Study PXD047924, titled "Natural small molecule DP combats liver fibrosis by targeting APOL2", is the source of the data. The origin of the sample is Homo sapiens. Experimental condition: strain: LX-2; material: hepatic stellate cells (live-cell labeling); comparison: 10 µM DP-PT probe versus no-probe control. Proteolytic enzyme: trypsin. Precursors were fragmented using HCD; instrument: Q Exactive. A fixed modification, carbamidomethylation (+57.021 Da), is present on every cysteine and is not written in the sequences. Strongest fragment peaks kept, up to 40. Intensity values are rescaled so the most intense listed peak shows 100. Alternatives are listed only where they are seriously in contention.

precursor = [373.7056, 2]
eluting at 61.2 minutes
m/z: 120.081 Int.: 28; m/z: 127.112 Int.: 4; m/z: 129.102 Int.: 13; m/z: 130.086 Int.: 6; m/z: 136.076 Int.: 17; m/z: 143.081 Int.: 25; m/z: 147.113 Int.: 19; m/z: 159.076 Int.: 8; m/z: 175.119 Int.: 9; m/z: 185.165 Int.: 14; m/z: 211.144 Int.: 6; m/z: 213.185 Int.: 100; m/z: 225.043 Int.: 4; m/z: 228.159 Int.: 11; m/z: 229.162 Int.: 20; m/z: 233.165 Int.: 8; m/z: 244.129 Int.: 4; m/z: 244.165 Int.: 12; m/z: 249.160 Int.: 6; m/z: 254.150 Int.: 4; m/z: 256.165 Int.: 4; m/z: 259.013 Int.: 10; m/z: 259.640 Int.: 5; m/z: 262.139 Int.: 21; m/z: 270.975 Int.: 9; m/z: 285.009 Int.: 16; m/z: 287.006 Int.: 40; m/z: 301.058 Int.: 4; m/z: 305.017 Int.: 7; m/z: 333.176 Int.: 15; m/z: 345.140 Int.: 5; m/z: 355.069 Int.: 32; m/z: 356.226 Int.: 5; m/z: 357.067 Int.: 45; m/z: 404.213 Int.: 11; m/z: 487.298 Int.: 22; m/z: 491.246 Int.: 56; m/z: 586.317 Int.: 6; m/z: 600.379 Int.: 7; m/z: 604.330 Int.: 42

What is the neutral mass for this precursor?
It comes to 745.397 Da, via (m/z − 1.00728) × 2.

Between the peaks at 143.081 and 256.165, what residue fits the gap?
Observed 113.084, residue mass 113.084, matched to leucine or isoleucine (L/I).

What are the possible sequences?
[+43.0058]-VLSAADK
Assignment confidence: 0.85

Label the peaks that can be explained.
147.113 (y1) | 262.139 (y2) | 333.176 (y3) | 404.213 (y4) | 491.246 (y5) | 604.330 (y6) | 143.081 (b1) | 256.165 (b2) | 129.102 (y1-H2O) | 130.086 (y1-NH3) | 244.129 (y2-H2O) | 586.317 (y6-H2O) | 345.140 (internal-SAAD)

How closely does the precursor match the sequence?
Since the calculated m/z is 373.7058, the error works out to -0.5 ppm.

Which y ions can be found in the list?
y1, y2, y3, y4, y5 and y6.